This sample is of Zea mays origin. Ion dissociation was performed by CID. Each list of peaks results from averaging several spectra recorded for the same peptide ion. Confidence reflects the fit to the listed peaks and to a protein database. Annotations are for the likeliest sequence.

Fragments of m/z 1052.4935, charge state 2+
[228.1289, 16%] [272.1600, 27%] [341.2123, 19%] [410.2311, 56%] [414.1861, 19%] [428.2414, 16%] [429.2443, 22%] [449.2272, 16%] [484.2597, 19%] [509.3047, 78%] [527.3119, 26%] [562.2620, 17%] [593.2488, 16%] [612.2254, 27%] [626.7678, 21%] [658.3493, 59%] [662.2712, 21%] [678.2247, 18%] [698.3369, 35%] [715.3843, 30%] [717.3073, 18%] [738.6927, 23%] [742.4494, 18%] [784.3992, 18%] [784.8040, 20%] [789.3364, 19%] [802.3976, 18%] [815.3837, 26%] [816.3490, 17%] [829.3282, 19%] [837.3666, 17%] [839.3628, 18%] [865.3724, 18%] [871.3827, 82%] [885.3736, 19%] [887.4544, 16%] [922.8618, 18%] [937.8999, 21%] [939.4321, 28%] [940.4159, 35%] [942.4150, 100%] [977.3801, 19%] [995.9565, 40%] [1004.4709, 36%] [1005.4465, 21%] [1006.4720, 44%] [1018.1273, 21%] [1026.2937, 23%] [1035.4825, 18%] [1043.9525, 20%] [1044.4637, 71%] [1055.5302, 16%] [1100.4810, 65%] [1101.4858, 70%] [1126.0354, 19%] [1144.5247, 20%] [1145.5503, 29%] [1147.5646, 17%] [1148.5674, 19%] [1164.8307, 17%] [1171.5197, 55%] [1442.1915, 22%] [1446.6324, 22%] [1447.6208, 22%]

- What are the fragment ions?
  272.16,y2
484.26,y4
871.38,y9
942.42,y10
1100.48,y12
1171.52,y13
1446.63,y16
789.34,y17 2+
228.13,b2
341.21,b3
428.24,b4
527.31,b5
658.35,b6
715.38,b7
802.40,b8
1004.47,b10
410.23,b4-H2O
509.30,b5-H2O
698.34,b7-NH3
784.40,b8-H2O
1144.52,b12-H2O
1145.55,b12-NH3
1043.95,precursor-NH3 2+
1101.49,y12 13C
1447.62,y16 13C

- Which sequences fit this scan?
  NLLSVMGSMASAAGGSEGPDPR
Confidence: 99%

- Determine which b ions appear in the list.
  b2, b3, b4, b5, b6, b7, b8 and b10.

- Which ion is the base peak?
  Assignment for m/z 942.4150: y10, i.e. the last 10 residues (AGGSEGPDPR), charge 1+.

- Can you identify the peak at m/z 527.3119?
  m/z 527.3119: b5, the first 5 residues (NLLSV), charge 1+.

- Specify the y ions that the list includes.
  y2, y4, y9, y10, y12, y13, y16 and y17.